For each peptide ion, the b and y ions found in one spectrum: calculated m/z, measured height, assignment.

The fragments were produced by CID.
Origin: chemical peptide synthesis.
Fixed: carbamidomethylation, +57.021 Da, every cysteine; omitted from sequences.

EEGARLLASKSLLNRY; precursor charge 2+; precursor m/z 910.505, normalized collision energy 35
```text
(387.151,2) = b4,
(452.225,2) = y3,
(526.298,1) = y9^2,
(543.252,4) = b5,
(565.309,3) = y4,
(628.354,2) = b12^2,
(639.382,3) = y11^2,
(656.336,2) = b6,
(678.393,3) = y5,
(684.896,2) = b13^2,
(717.433,2) = y12^2,
(741.917,3) = b14^2,
(752.952,3) = y13^2,
(765.425,9) = y6,
(769.420,4) = b7,
(781.462,100) = y14^2,
(819.968,81) = b15^2,
(840.457,6) = b8,
(845.984,76) = y15^2,
(893.520,15) = y7,
(927.489,3) = b9,
(980.552,9) = y8,
(1051.589,12) = y9,
(1055.584,7) = b10,
(1164.674,11) = y10,
(1255.700,3) = b12,
(1277.758,15) = y11,
(1368.785,5) = b13,
(1482.828,3) = b14
```

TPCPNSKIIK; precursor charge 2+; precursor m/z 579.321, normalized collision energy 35
```text
(199.108,2) = b2,
(260.197,6) = y2,
(359.138,3) = b3,
(373.281,3) = y3,
(393.184,3) = b7^2,
(400.255,1) = y7^2,
(449.726,4) = b8^2,
(456.191,2) = b4,
(480.271,68) = y8^2,
(501.376,2) = y4,
(506.268,9) = b9^2,
(528.797,32) = y9^2,
(570.234,100) = b5,
(588.408,2) = y5,
(657.266,1) = b6,
(702.451,4) = y6,
(785.361,6) = b7,
(799.504,46) = y7,
(898.445,12) = b8,
(959.534,13) = y8,
(1011.529,25) = b9
```

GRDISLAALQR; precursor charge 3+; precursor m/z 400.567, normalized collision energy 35
```text
(175.119,7) = y1,
(208.634,9) = y3^2,
(244.153,29) = y4^2,
(265.140,2) = b5^2,
(279.672,46) = y5^2,
(303.178,40) = y2,
(321.682,21) = b6^2,
(336.214,11) = y6^2,
(357.201,83) = b7^2,
(379.730,9) = y7^2,
(392.719,100) = b8^2,
(416.262,70) = y3,
(436.272,2) = y8^2,
(442.241,2) = b4,
(449.261,47) = b9^2,
(487.299,69) = y4,
(513.291,12) = b10^2,
(529.273,7) = b5,
(558.336,30) = y5,
(642.357,25) = b6,
(671.420,4) = y6,
(713.394,14) = b7,
(784.431,7) = b8
```

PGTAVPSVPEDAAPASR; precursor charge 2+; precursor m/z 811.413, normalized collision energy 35
```text
(256.129,2) = b3,
(327.166,8) = b4,
(408.696,9) = y8^2,
(426.235,20) = b5,
(430.241,3) = y4,
(523.287,1) = b6,
(572.315,6) = y6,
(598.799,2) = y12^2,
(610.320,1) = b7,
(648.333,2) = y13^2,
(687.342,1) = y7,
(709.388,7) = b8,
(913.437,34) = y9,
(1012.506,2) = y10,
(1050.510,3) = b11,
(1099.538,3) = y11,
(1192.584,2) = b13,
(1196.591,100) = y12,
(1295.659,3) = y13
```

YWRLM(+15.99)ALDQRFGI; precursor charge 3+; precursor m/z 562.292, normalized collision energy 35
```text
(189.123,1) = y2,
(310.679,1) = y5^2,
(336.192,5) = y3,
(350.150,13) = b2,
(368.193,8) = y6^2,
(383.689,17) = b5^2,
(419.207,25) = b6^2,
(424.735,7) = y7^2,
(460.253,12) = y8^2,
(475.749,61) = b7^2,
(492.293,20) = y4,
(506.251,19) = b3,
(533.263,50) = b8^2,
(590.313,7) = y10^2,
(597.292,4) = b9^2,
(619.335,4) = b4,
(620.352,39) = y5,
(668.364,80) = y11^2,
(675.343,24) = b10^2,
(735.378,100) = y6,
(748.877,26) = b11^2,
(761.403,37) = y12^2,
(766.370,10) = b5,
(777.388,43) = b12^2,
(837.408,18) = b6,
(848.462,10) = y7,
(919.500,8) = y8,
(950.492,6) = b7,
(1065.519,2) = b8,
(1066.535,2) = y9
```

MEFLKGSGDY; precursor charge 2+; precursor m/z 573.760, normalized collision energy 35
```text
(182.081,6) = y1,
(261.090,41) = b2,
(297.108,3) = y2,
(354.130,3) = y3,
(408.159,20) = b3,
(443.719,4) = y8^2,
(483.223,11) = b9^2,
(498.183,11) = y5,
(521.243,12) = b4,
(626.278,24) = y6,
(649.338,5) = b5,
(706.359,2) = b6,
(739.362,23) = y7,
(793.391,7) = b7,
(850.413,3) = b8,
(886.430,100) = y8,
(965.440,16) = b9,
(1015.473,12) = y9
```

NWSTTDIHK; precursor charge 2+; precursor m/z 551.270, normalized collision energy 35
```text
(284.172,13) = y2,
(301.130,25) = b2,
(388.162,4) = b3,
(397.256,5) = y3,
(401.209,2) = y7^2,
(494.248,14) = y8^2,
(512.283,3) = y4,
(613.330,6) = y5,
(705.284,3) = b6,
(714.378,18) = y6,
(801.410,100) = y7,
(818.368,1) = b7,
(955.427,7) = b8
```

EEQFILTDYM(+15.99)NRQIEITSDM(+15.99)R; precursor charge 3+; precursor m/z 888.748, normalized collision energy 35
```text
(322.154,2) = y2,
(369.676,15) = y6^2,
(387.151,2) = b3,
(437.181,1) = y3,
(524.213,5) = y4,
(534.219,4) = b4,
(554.769,2) = y9^2,
(625.261,15) = y5,
(632.819,2) = y10^2,
(647.304,11) = b5,
(689.841,2) = y11^2,
(738.345,11) = y6,
(760.388,9) = b6,
(763.359,6) = y12^2,
(778.856,3) = b12^2,
(842.885,12) = b13^2,
(844.890,23) = y13^2,
(861.435,15) = b7,
(867.388,34) = y7,
(899.427,4) = b14^2,
(902.404,18) = y14^2,
(952.927,56) = y15^2,
(963.949,8) = b15^2,
(976.462,2) = b8,
(980.472,7) = y8,
(1009.470,100) = y16^2,
(1020.491,6) = b16^2,
(1066.012,32) = y17^2,
(1071.015,5) = b17^2,
(1108.530,2) = y9,
(1114.531,2) = b18^2,
(1139.526,22) = b9,
(1172.044,3) = b19^2,
(1203.575,7) = y19^2,
(1245.562,3) = b20^2,
(1268.096,4) = y20^2,
(1286.561,1) = b10
```

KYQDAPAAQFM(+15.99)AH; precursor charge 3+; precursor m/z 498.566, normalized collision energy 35
```text
(156.077,20) = y1,
(227.114,6) = y2,
(261.112,9) = y4^2,
(268.129,3) = b4^2,
(292.166,3) = b2,
(303.648,4) = b5^2,
(325.142,27) = y5^2,
(352.174,33) = b6^2,
(360.660,34) = y6^2,
(374.149,18) = y3,
(387.693,24) = b7^2,
(396.179,8) = y7^2,
(420.224,8) = b3,
(423.211,66) = b8^2,
(444.705,64) = y8^2,
(480.224,87) = y9^2,
(487.241,100) = b9^2,
(521.218,64) = y4,
(535.251,6) = b4,
(537.737,6) = y10^2,
(560.775,19) = b10^2,
(601.767,15) = y11^2,
(606.288,40) = b5,
(634.292,6) = b11^2,
(649.276,58) = y5,
(669.811,24) = b12^2,
(683.298,32) = y12^2,
(703.341,5) = b6,
(720.313,18) = y6,
(774.378,33) = b7,
(791.350,5) = y7,
(845.415,13) = b8,
(888.403,2) = y8,
(973.474,3) = b9
```

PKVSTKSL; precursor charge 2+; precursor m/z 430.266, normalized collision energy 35
```text
(132.102,3) = y1,
(219.134,18) = y2,
(226.155,48) = b2,
(317.692,3) = y6^2,
(321.203,19) = b6^2,
(325.223,26) = b3,
(347.229,14) = y3,
(364.719,36) = b7^2,
(381.740,25) = y7^2,
(412.255,21) = b4,
(448.277,9) = y4,
(513.303,6) = b5,
(535.309,37) = y5,
(634.377,100) = y6,
(641.398,34) = b6,
(728.430,3) = b7,
(762.472,7) = y7
```

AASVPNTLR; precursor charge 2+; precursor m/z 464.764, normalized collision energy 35
```text
(143.081,2) = b2,
(230.114,3) = b3,
(300.677,18) = y5^2,
(329.182,11) = b4,
(350.211,3) = y6^2,
(393.727,5) = y7^2,
(503.294,2) = y4,
(600.346,100) = y5,
(699.415,3) = y6,
(786.447,11) = y7
```

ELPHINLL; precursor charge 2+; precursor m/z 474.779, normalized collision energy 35
```text
(243.134,23) = b2,
(245.186,34) = y2,
(295.668,2) = b5^2,
(340.187,4) = b3,
(352.690,4) = b6^2,
(353.716,9) = y6^2,
(359.229,9) = y3,
(409.232,100) = b7^2,
(410.258,43) = y7^2,
(590.330,9) = b5,
(609.372,4) = y5,
(704.373,14) = b6,
(706.425,52) = y6,
(817.457,71) = b7,
(819.509,2) = y7
```

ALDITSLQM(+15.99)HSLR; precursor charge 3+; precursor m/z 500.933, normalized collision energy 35
```text
(185.128,5) = b2,
(300.155,5) = b3,
(413.239,3) = b4,
(450.740,1) = y7^2,
(494.256,3) = y8^2,
(514.287,1) = b5,
(544.779,15) = y9^2,
(601.319,8) = b6,
(658.835,1) = y11^2,
(659.329,100) = y5,
(715.377,2) = y12^2
```